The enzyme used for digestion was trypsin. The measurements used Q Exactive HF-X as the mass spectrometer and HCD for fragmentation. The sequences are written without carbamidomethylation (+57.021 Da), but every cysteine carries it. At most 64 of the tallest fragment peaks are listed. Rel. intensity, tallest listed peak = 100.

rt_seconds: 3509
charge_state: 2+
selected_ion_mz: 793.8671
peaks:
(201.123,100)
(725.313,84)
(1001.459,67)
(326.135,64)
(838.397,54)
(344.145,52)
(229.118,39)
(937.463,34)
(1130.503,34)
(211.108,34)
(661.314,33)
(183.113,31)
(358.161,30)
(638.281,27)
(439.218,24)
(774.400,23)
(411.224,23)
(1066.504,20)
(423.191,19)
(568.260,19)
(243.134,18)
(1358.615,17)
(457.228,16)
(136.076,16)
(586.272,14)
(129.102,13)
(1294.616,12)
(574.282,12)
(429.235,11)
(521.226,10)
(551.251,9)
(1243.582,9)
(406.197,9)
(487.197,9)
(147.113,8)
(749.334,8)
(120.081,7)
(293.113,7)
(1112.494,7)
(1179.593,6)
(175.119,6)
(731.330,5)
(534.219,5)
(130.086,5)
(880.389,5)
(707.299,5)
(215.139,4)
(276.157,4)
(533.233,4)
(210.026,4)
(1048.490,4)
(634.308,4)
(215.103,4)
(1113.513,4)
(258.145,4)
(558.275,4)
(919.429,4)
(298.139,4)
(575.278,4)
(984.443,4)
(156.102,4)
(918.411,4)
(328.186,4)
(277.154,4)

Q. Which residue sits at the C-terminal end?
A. Lysine (K).

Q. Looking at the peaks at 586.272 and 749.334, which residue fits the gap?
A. The two peaks differ by 163.062; this matches tyrosine (Y), residue mass 163.063.

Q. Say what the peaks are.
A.
* 129.10 = y1-H2O
* 130.09 = y1-NH3
* 136.08 = Imm-Y
* 147.11 = y1
* 201.12 = a2
* 211.11 = b2-H2O
* 215.10 = int(VD)
* 215.14 = int(LE-CO)
* 229.12 = b2
* 243.13 = int(LE)
* 258.15 = y2-H2O
* 276.16 = y2
* 277.15 = int(YL)
* 293.11 = int(EY)
* 326.14 = b3-H2O
* 328.19 = int(VDL)
* 344.15 = b3
* 358.16 = int(DLE)
* 406.20 = int(LEY)
* 423.19 = y3
* 429.24 = a4
* 439.22 = b4-H2O
* 457.23 = b4
* 521.23 = int(DLEY)
* 533.23 = y4-H2O
* 534.22 = y4-NH3
* 551.25 = y4
* 558.28 = a5
* 568.26 = b5-H2O
* 574.28 = y5-CH4SO
* 586.27 = b5
* 638.28 = y5
* 661.31 = y6-CH4SO
* 707.30 = y6-H2O
* 725.31 = y6
* 731.33 = b6-H2O
* 749.33 = b6
* 774.40 = y7-CH4SO
* 838.40 = y7
* 937.46 = y8-CH4SO
* 1001.46 = y8
* 1066.50 = y9-CH4SO
* 1112.49 = y9-H2O
* 1130.50 = y9
* 1179.59 = y10-CH4SO
* 1243.58 = y10
* 1294.62 = y11-CH4SO
* 1358.62 = y11

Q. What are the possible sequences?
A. EVDLEYLSSQM(+15.99)EK
Estimated confidence: 99%

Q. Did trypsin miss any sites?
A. None present.

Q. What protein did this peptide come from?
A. Uncharacterized protein (Esi_0010_0010, D8LBW0), residues 689 to 701.

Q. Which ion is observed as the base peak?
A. m/z: 201.123 | Ion: a2 | Description: the first 2 residues (EV), charge 1+, minus CO